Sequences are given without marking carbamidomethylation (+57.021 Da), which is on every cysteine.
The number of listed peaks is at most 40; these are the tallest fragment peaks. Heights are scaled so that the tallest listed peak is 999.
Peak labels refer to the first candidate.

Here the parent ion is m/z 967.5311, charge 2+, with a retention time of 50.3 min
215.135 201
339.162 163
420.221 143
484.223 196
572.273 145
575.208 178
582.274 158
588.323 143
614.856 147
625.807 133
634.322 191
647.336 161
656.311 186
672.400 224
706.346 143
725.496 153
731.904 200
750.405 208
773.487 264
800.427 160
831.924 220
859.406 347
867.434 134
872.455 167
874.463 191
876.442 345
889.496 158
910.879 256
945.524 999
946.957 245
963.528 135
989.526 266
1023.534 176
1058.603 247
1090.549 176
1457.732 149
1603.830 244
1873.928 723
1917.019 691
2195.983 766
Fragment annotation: -
Ranking: unknown
Measured neutral mass: 1933.048 Da

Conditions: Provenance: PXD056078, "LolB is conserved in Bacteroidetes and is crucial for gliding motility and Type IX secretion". Sample source (organism): Flavobacterium johnsoniae. Digestion of the proteins employed trypsin. The spectra were recorded on timsTOF Pro.